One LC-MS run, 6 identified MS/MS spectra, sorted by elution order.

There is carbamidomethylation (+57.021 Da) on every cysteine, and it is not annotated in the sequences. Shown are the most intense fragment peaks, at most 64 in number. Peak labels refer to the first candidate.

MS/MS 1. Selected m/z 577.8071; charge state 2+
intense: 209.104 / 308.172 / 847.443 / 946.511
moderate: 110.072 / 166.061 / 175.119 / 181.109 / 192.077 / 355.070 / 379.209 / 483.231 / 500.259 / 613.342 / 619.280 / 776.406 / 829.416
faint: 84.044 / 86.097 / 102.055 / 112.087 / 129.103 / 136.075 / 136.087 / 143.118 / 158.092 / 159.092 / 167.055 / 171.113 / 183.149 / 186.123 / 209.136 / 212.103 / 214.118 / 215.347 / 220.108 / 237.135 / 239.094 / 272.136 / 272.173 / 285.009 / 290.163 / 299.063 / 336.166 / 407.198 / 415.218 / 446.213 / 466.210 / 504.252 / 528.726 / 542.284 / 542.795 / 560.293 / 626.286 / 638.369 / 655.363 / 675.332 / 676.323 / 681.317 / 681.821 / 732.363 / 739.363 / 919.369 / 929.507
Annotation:
- y1 +R, 175.12
- y4 +PNN, 500.26
- y5 +I, 613.34
- y6 +Y, 776.41
- y7 +A, 847.44
- y8 +V, 946.51
- y9^2 +H, 542.28
- b2 +AH, 209.10
- b3 +V, 308.17
- b4 +A, 379.21
- b6 +YI, 655.36
- y1-NH3, 158.09
- y2-NH3, 272.14
- y4-NH3, 483.23
- b3-H2O, 290.16
- a2, 181.11
- int. VA-CO, 143.12
- int. VA, 171.11
- int. PN, 212.10
- int. HV, 237.14
- immonium L/I, 86.10
- immonium H, 110.07
- immonium R-NH3, 112.09
- immonium Y, 136.08
Suggested sequence: AHVAYIPNNR - 0.99
Mods: none
Backbone bonds with an ion: 7 of 9
Protein match: GTP cyclohydrolase 1 (folE2, Q0RBH4)

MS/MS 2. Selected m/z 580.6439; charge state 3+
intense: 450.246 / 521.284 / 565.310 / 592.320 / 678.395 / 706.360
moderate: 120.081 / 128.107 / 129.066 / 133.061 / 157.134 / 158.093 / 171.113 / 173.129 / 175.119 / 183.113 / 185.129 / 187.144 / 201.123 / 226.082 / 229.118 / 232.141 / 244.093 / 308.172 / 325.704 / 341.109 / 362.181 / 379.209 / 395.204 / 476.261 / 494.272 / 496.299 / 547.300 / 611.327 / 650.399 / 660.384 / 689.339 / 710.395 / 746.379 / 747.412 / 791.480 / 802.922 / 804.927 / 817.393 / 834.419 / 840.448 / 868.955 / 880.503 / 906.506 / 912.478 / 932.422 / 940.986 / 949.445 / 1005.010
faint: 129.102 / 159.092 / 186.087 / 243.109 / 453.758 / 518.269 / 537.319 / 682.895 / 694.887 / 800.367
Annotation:
- y1 +R, 175.12
- y2 +G, 232.14
- y3 +F, 379.21
- y4 +A, 450.25
- y5 +A, 521.28
- y6 +A, 592.32
- y7 +N, 706.36
- y8 +Q, 834.42
- y9 +D, 949.45
- b2 +LG, 171.11
- b3 +H, 308.17
- b4 +S, 395.20
- b5 +V, 494.27
- b6 +A, 565.31
- b7 +I, 678.40
- b8 +I, 791.48
- b9 +D, 906.51
- b9^2, 453.76
- y1-NH3, 158.09
- y3-NH3, 362.18
- y7-NH3, 689.34
- y8-NH3, 817.39
- y9-NH3, 932.42
- b5-H2O, 476.26
- b6-H2O, 547.30
- b7-H2O, 660.38
- b15-NH3^2, 746.38
- a7, 650.40
- int. AI-CO, 157.13
- int. AI, 185.13
- int. NA, 186.09
- int. ID-CO, 201.12
- int. ID, 229.12
- int. QN, 243.11
- int. DQ, 244.09
- immonium F, 120.08
Suggested sequence: LGHSVAIIDQNAAAFGR - 0.99
Mods: none
Backbone bonds with an ion: 15 of 16
Protein match: Trk system potassium uptake protein trkA (K(+)-uptake protein trkA) (FRAAL2085, Q0RP01)

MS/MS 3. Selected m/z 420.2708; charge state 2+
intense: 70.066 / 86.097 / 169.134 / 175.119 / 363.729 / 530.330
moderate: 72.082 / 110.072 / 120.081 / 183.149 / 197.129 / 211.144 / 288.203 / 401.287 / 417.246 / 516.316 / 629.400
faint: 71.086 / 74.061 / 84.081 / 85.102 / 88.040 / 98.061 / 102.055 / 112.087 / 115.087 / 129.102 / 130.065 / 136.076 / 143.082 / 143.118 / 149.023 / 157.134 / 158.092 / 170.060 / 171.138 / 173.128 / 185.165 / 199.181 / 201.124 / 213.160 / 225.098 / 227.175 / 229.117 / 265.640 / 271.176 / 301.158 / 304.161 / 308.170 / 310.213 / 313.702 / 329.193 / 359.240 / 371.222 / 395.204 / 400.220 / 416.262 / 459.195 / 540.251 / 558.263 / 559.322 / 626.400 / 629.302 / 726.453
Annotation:
- y1 +R, 175.12
- y2 +E, 304.16
- y3 +L, 417.25
- y4 +L, 530.33
- y5 +V, 629.40
- y6 +P, 726.45
- y6^2, 363.73
- b2 +LP, 211.14
- b3 +V, 310.21
- y1-NH3, 158.09
- y3-NH3, 400.22
- a2, 183.15
- int. PV-CO, 169.13
- int. VL-CO, 185.17
- int. PV, 197.13
- int. LL-CO, 199.18
- int. VL, 213.16
- int. LL, 227.18
- immonium P, 70.07
- immonium V, 72.08
- immonium L/I, 86.10
- immonium E, 102.06
- immonium R-NH3, 112.09
Suggested sequence: LPVLLER - 0.99
Mods: none
Backbone bonds with an ion: 6 of 6
Protein match: tRNA-2-methylthio-N(6)-dimethylallyladenosine synthase (miaB, Q0RDX2)
Probable co-eluting peptide: AVHSYALDLLR, charge 3, m/z 419.90; its peaks: y2 288.20, b3 308.17, b4 395.20, y3 401.29, y4 516.32, b5 558.26, b6 629.30

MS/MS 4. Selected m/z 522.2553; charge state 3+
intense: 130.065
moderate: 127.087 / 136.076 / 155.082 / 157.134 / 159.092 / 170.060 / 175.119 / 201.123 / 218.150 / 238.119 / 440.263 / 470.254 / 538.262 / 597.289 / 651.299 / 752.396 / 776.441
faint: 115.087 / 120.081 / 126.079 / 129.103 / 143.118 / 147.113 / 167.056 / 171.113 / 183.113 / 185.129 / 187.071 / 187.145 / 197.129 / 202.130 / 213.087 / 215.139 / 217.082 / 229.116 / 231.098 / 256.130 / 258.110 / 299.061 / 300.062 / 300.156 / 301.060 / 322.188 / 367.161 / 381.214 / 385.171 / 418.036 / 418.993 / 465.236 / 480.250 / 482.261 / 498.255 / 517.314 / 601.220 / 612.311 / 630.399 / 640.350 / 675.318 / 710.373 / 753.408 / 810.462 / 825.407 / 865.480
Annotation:
- y1 +R, 175.12
- y2 +F, 322.19
- y4 +SE, 538.26
- y6 +TL, 752.40
- y7 +I, 865.48
- b5, 601.22
- immonium F, 120.08
Suggested sequence: DQNNEVITLSEFR - 0.90
Mods: none
Backbone bonds with an ion: 6 of 12
Protein match: Alkyl hydroperoxide reductase E (bcp, Q0RFQ6)

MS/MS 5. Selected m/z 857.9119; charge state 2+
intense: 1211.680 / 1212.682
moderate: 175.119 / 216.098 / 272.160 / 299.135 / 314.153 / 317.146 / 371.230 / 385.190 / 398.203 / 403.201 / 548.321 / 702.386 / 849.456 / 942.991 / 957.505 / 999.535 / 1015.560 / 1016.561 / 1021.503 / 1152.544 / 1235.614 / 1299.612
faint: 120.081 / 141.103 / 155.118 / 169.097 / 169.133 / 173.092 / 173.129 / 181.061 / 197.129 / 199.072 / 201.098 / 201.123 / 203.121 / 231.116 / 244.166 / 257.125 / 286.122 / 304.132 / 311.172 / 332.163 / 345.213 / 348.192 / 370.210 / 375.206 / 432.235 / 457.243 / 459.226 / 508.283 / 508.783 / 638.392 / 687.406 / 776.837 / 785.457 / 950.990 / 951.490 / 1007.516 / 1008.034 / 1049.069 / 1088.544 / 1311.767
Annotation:
- y2 +PK, 244.17
- y3 +T, 345.21
- y6 +PLM(+15.99), 702.39
- y7 +F, 849.46
- y9 +GD, 1021.50
- y10 +M, 1152.54
- y11 +F, 1299.61
- b2 +SQ, 216.10
- b3 +T, 317.15
- y6-CH4SO, 638.39
- y7-CH4SO, 785.46
- y9-CH4SO, 957.51
- y10-CH4SO, 1088.54
- y11-CH4SO, 1235.61
- b2-NH3, 199.07
- b3-H2O, 299.14
- b4-H2O, 398.20
- int. TVF, 348.19
- int. PLM(+15.99)T, 459.23
- immonium F, 120.08
Suggested sequence: SQTVFMGDFPLM(+15.99)TPK - 0.99
Mods: oxidation on M12
Backbone bonds with an ion: 9 of 14
Protein match: DNA-directed RNA polymerase subunit beta (rpoB, Q0RRT0)
Probable co-eluting peptide: VMTAVPVPAVAEPYIR, charge 2, m/z 856.97; its peaks: y1 175.12, b2 231.12, b3 332.16, b4 403.20, y4 548.32, y9 1015.56, y11 1211.68

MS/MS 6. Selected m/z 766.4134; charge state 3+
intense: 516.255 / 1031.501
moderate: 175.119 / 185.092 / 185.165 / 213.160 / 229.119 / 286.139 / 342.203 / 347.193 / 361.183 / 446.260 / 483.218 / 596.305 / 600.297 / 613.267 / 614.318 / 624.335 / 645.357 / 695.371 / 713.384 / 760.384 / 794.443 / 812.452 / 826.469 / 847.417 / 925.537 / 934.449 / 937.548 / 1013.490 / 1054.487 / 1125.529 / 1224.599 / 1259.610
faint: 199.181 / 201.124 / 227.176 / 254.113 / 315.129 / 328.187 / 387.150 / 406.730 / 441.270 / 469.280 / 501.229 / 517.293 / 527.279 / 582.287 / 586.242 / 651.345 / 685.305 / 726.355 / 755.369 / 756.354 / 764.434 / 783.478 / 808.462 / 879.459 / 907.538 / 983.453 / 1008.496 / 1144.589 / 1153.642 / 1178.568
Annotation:
- y3 +AEK, 347.19
- y4 +V, 446.26
- y7 +GAA, 645.36
- b2 +LV, 213.16
- b3 +D, 328.19
- b6 +AGA, 527.28
- b7 +S, 614.32
- b8 +V, 713.38
- b9 +V, 812.45
- b10 +L, 925.54
- b12 +LD, 1153.64
- y11-NH3, 1013.49
- b7-H2O, 596.31
- b8-H2O, 695.37
- b9-H2O, 794.44
- a2, 185.17
- int. VDA, 286.14
- int. DAGA, 315.13
- int. LLD, 342.20
- int. VLLD, 441.27
Suggested sequence: LVDAGASVVLLDLPSSNGAAVAEK as its M+1 isotope - 0.90
Mods: none
Backbone bonds with an ion: 11 of 23

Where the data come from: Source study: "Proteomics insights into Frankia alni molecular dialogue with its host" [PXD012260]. The sample was sourced from Frankia alni ACN14a. Conditions of this sample: strain: ACN14a. The digestion used trypsin. Instrument of acquisition: Q Exactive.